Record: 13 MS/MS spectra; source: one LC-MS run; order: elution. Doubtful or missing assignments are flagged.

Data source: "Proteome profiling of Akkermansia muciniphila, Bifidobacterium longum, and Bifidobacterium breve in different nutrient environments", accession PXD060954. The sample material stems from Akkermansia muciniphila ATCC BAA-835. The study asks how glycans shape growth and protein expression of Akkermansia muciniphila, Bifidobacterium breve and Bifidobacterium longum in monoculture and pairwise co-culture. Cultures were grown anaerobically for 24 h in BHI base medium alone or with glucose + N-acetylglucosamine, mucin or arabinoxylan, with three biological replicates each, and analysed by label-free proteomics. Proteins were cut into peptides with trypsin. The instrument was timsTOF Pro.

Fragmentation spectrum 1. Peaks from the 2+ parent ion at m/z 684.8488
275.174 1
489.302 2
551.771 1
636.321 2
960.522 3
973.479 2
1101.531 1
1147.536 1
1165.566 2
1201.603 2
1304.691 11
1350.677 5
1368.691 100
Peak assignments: 1368.691 -> precursor+, 973.479 -> y9+, 489.302 -> y5+, 1165.566 -> b11+, 636.321 -> y12++, 1101.531 -> y10+, 275.174 -> y3+, 1147.536 -> b11-H2O+
Ranking:
  PAVQEM[Oxidation]AHTLAGK, 0.85
  something else, 0.15
Modified residues: oxidation on M6
Molecular formula: C58H97N17O19S

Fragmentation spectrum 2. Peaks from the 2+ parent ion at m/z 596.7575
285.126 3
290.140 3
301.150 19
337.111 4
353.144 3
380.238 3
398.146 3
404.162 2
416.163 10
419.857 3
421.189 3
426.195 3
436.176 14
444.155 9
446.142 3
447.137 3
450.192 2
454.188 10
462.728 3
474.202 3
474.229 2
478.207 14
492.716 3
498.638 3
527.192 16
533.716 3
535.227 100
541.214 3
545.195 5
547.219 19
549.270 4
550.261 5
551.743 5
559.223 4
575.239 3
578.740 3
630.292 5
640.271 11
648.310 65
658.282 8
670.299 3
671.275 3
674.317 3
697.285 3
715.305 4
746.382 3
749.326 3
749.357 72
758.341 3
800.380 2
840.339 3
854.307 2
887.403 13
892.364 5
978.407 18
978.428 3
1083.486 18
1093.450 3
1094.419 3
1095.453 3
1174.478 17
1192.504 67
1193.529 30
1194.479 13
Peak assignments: 535.227 -> y5+, 749.357 -> y7+, 1192.504 -> precursor+, 648.310 -> y6+, 547.219 -> y10++, 978.407 -> y9+, 527.192 -> b5-H2O+, 478.207 -> y4+, 640.271 -> b6-H2O+, 444.155 -> b4+, 658.282 -> b6+, 545.195 -> b5+, 630.292 -> y6-H2O+, 892.364 -> y8-NH3+, 715.305 -> b7+, 421.189 -> y3+, 1093.450 -> y10+, 290.140 -> y2+, 697.285 -> b7-H2O+, 404.162 -> y3-NH3+
Ranking:
  VDS[Dehydrated]C[Carbamidomethyl]TIGGMDR, 0.85
  something else, 0.15
Modified residues: dehydration on S3 and carbamidomethylation on C4
Molecular formula: C46H77N15O18S2

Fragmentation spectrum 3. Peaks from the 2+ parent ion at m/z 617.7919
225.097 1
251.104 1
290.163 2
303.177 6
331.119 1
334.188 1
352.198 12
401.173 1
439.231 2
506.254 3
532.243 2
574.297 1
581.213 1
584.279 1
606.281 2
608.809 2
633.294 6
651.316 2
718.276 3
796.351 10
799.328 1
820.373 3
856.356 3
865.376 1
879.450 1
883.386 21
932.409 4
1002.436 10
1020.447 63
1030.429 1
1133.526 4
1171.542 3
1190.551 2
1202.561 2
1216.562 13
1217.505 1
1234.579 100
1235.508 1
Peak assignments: 1234.579 -> precursor+, 1020.447 -> y8+, 883.386 -> y7+, 352.198 -> b3+, 796.351 -> y6+, 1002.436 -> y8-H2O+, 633.294 -> y5+, 303.177 -> y2+, 932.409 -> b8+, 1133.526 -> y9+, 439.231 -> b4+, 532.243 -> y4+, 865.376 -> y7-H2O+, 225.097 -> int. HS, 401.173 -> y3-NH3+, 584.279 -> b5-H2O+, 251.104 -> int. SY, 334.188 -> b3-H2O+
Ranking:
  TIHSYTNDQR, 0.99
Modified residues: none
Molecular formula: C51H79N17O19

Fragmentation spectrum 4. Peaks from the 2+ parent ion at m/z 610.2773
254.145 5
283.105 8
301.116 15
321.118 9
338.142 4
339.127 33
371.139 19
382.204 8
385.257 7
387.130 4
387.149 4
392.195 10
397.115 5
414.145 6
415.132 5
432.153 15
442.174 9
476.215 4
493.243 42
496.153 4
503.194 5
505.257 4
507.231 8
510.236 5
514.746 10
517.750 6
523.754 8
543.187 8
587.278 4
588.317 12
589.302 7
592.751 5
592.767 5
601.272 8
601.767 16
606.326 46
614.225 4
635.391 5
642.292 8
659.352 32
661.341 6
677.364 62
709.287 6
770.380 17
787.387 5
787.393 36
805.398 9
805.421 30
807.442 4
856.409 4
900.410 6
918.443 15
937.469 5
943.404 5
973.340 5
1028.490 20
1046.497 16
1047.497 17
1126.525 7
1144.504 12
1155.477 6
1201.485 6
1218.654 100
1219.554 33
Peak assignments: 677.364 -> y6+, 606.326 -> y5+, 493.243 -> y4+, 659.352 -> y6-H2O+, 371.139 -> int. QMQ[Ammonia-loss], 770.380 -> y7-H2O+, 1047.497 -> y9+, 601.767 -> precursor-NH3++, 432.153 -> b4+, 301.116 -> b3+, 588.317 -> y5-H2O+, 1144.504 -> y10-H2O+, 392.195 -> y3+, 442.174 -> int. QMQ[Ammonia-loss]A, 283.105 -> b3-H2O+, 543.187 -> b5+, 601.272 -> precursor-H2O++, 589.302 -> y5-NH3+, 414.145 -> b4-H2O+, 415.132 -> b4-NH3+, 476.215 -> y4-NH3+, 614.225 -> b6+
Ranking:
  GDQMQ[Ammonia-loss]ALTNMK, 0.70
  something else, 0.30

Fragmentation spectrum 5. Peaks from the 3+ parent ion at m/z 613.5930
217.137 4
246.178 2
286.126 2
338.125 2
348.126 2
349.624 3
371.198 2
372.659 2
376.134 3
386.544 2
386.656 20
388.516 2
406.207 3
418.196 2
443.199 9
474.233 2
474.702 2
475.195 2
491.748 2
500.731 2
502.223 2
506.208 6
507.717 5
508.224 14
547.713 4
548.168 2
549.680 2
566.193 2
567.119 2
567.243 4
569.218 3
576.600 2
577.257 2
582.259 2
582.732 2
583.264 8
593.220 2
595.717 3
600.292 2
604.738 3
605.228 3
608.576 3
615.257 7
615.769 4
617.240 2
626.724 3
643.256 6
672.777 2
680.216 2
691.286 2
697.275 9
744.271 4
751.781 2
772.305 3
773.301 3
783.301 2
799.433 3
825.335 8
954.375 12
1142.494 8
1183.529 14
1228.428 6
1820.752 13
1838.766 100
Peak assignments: 1838.766 -> precursor+, 386.656 -> b6++, 954.375 -> y7+, 443.199 -> b7++, 697.275 -> y5+, 1142.494 -> b9+, 825.335 -> y6+, 643.256 -> b5+, 506.208 -> b4+, 507.717 -> b8++, 406.207 -> y3+, 772.305 -> b6+, 246.178 -> y2+
Ranking:
  M[Oxidation]QFT[Dehydrated]HEIEQMC[Carbamidomethyl]C[Carbamidomethyl]VK, 0.70
  M[Oxidation]QFTHE[Dehydrated]IEQMC[Carbamidomethyl]C[Carbamidomethyl]VK, 0.10
  something else, 0.20

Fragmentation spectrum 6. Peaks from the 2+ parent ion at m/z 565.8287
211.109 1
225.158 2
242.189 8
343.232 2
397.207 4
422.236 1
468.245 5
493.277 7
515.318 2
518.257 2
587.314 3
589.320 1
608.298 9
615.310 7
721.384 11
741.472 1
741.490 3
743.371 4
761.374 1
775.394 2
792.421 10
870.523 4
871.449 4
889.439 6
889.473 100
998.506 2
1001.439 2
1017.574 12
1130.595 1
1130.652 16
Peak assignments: 889.473 -> y8+, 1130.652 -> precursor+, 1017.574 -> y9+, 721.384 -> y6+, 792.421 -> y7+, 608.298 -> y5+, 242.189 -> b2+, 615.310 -> int. PALDAF, 493.277 -> y4+, 468.245 -> int. PALDA, 397.207 -> int. PALD, 775.394 -> y7-NH3+, 225.158 -> b2-NH3+, 422.236 -> y3+
Ranking:
  LKPALDAFQK, 0.99
Modified residues: none
Molecular formula: C53H87N13O14

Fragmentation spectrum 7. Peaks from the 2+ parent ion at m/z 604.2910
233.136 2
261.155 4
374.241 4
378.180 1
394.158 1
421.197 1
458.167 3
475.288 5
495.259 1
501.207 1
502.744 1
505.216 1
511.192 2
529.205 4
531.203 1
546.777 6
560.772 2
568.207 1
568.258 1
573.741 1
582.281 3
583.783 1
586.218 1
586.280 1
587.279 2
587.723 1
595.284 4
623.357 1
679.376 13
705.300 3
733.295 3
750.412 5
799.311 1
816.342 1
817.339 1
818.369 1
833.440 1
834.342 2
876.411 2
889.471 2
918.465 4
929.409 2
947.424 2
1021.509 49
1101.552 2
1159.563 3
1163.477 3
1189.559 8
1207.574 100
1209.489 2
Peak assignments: 1207.574 -> precursor+, 1021.509 -> y11+, 679.376 -> y7+, 546.777 -> y12++, 475.288 -> y5+, 750.412 -> y8+, 261.155 -> y3+, 595.284 -> precursor-H2O++, 529.205 -> b6+, 374.241 -> y4+, 733.295 -> b8+, 705.300 -> a8+, 458.167 -> b5+, 929.409 -> b10-H2O+, 947.424 -> b10+, 834.342 -> b9+, 511.192 -> b6-H2O+, 501.207 -> a6+, 502.744 -> y11-NH3++
Ranking:
  DAMT[Dehydrated]GAGFTIGGK, 0.85
  something else, 0.15
Modified residues: dehydration on T4
Molecular formula: C52H82N14O17S

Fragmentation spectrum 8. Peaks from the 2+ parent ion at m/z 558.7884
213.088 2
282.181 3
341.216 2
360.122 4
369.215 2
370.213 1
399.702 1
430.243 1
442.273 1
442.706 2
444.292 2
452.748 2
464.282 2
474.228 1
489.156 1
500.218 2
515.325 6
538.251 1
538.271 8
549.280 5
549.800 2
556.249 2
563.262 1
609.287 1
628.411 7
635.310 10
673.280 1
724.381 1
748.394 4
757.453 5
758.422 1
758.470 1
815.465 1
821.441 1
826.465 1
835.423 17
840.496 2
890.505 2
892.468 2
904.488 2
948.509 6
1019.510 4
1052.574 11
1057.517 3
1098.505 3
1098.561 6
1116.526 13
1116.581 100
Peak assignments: 628.411 -> y6+, 515.325 -> y5+, 757.453 -> y7+, 360.122 -> b3+, 1019.510 -> y9+, 444.292 -> y4+, 213.088 -> b2+, 904.488 -> y8+, 452.748 -> y8++, 673.280 -> b6+, 609.287 -> b6-CH4SO+, 489.156 -> b4+, 538.251 -> b5-CH4SO+
Ranking:
  PDM[Oxidation]ELAGIVR, 0.90
Modified residues: oxidation on M3
Molecular formula: C47H81N13O16S

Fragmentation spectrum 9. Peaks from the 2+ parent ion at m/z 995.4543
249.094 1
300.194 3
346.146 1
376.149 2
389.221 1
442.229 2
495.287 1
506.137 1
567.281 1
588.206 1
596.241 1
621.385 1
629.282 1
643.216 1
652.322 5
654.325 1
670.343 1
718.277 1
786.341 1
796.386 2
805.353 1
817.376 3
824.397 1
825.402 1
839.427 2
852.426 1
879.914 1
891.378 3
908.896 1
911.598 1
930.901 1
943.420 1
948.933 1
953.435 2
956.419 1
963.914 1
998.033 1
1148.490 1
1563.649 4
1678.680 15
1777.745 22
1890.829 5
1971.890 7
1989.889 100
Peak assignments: 1989.889 -> precursor+, 1777.745 -> y16+, 1678.680 -> y15+, 1890.829 -> y17+, 652.322 -> y5+, 1563.649 -> y14+, 817.376 -> b8+, 670.343 -> b7+, 824.397 -> y7+, 1148.490 -> b11-H2O+
Ranking:
  VLVN[Deamidated]GGEM[Oxidation]YGETAGC[Carbamidomethyl]FIR, 0.99
Modified residues: deamidation on N4, oxidation on M8 and carbamidomethylation on C15
Molecular formula: C85H132N22O29S2

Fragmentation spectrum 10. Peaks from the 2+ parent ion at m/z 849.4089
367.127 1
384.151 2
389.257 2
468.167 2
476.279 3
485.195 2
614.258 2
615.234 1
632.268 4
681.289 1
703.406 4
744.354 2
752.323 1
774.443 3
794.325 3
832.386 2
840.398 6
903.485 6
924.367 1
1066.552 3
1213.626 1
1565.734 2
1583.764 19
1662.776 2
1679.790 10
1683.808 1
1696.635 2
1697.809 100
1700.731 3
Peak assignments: 1697.809 -> precursor+, 1583.764 -> y14+, 903.485 -> y8+, 840.398 -> precursor-H2O++, 632.268 -> b6+, 703.406 -> y6+, 476.279 -> y4+, 774.443 -> y7+, 1066.552 -> y9+, 485.195 -> b5+, 384.151 -> b4+, 1565.734 -> y14-H2O+, 468.167 -> b5-NH3+, 614.258 -> b6-H2O+, 389.257 -> y3+, 924.367 -> b8+, 681.289 -> int. PGDTFY, 367.127 -> b4-NH3+, 615.234 -> b6-NH3+, 1213.626 -> y10+
Ranking:
  NPGDTFYEANLSLTR, 0.99
Modified residues: none
Molecular formula: C74H112N20O26

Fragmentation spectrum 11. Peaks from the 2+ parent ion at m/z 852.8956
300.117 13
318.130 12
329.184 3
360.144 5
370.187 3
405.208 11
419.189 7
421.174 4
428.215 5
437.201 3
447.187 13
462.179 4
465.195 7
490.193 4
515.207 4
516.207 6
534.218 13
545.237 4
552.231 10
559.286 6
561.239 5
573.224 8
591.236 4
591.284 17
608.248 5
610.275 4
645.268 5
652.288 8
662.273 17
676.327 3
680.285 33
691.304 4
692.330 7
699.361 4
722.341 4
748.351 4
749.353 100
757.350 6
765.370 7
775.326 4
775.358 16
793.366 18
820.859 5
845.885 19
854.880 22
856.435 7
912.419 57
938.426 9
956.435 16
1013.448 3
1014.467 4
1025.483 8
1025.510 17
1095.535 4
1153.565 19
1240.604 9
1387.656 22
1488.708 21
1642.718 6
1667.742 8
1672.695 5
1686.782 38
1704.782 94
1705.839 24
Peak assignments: 749.353 -> y6+, 1704.782 -> precursor+, 912.419 -> y7+, 680.285 -> b7+, 1387.656 -> y12+, 1488.708 -> y13+, 1153.565 -> y10+, 793.366 -> b8+, 1025.510 -> y8+, 662.273 -> b7-H2O+, 591.284 -> y4+, 775.358 -> b8-H2O+, 956.435 -> b9+, 534.218 -> b5-H2O+, 447.187 -> b4-H2O+, 300.117 -> b3-H2O+, 318.130 -> b3+, 405.208 -> y3+, 552.231 -> b5+, 938.426 -> b9-H2O+, 1240.604 -> y11+, 652.288 -> a7+, 465.195 -> b4+, 692.330 -> y5+, 591.236 -> b6-H2O+, 437.201 -> a4+, 1013.448 -> b10+
Ranking:
  TDTFSGALYGTWTER, 0.99
Modified residues: none
Molecular formula: C76H109N19O26

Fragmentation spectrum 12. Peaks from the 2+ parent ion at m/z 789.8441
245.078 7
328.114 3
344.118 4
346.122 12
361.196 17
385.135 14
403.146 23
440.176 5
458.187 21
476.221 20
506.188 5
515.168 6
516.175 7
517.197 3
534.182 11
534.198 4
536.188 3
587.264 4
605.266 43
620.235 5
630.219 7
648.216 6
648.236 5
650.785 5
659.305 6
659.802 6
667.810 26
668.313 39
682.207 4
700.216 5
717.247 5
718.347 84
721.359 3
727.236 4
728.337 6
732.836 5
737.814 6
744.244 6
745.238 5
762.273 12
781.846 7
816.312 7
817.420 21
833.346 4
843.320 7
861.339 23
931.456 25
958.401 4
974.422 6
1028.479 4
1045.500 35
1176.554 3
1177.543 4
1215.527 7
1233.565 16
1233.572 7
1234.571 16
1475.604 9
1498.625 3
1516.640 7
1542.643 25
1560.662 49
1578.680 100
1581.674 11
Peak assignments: 1578.680 -> precursor+, 718.347 -> y5+, 605.266 -> y4+, 668.313 -> y11++ isotope, 1045.500 -> y8+, 667.810 -> y11++, 931.456 -> y7+, 403.146 -> b4+, 861.339 -> b8+, 817.420 -> y6+, 476.221 -> y3+, 361.196 -> y2+, 385.135 -> b4-H2O+, 762.273 -> b7+, 346.122 -> b3+, 534.182 -> b5+, 1233.572 -> y10+, 843.320 -> b8-H2O+, 630.219 -> b6-H2O+, 516.175 -> b5-H2O+, 245.078 -> b2+, 659.802 -> y11-NH3++ isotope, 659.305 -> y11-NH3++, 974.422 -> b9+, 648.236 -> b6+, 745.238 -> b7-NH3+, 506.188 -> a5+, 620.235 -> a6+, 1028.479 -> y8-NH3+, 587.264 -> y4-H2O+, 833.346 -> a8+, 328.114 -> b3-H2O+, 1176.554 -> y9+
Ranking:
  DETGMNNVLEDWR, 0.99
Modified residues: none
Molecular formula: C65H99N19O25S

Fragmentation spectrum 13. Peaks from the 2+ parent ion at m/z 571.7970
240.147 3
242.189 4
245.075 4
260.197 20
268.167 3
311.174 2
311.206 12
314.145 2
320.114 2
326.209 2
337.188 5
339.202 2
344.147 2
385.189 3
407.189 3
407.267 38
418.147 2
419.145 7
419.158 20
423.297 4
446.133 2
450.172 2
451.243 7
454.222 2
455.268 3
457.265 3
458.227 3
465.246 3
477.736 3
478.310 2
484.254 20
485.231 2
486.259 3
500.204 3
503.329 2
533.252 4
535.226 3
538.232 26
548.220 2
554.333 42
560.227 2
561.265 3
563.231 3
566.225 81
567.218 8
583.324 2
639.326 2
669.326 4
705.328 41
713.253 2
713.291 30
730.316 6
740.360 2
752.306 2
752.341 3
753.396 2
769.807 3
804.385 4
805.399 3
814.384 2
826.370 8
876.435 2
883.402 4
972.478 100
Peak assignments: 972.478 -> y8+, 566.225 -> int. PAVC[Trioxidation]F, 554.333 -> y4+, 705.328 -> y5+, 407.267 -> y3+, 713.291 -> int. PAVC[Trioxidation]FF, 419.158 -> int. PAVC[Trioxidation], 260.197 -> y2+, 311.206 -> a4+, 883.402 -> b8+, 804.385 -> y6+, 268.167 -> b3+, 339.202 -> b4+
Ranking:
  GIPAVC[Trioxidation]FFIK, 0.90
Modified residues: trioxidation on C6
Molecular formula: C54H83N11O14S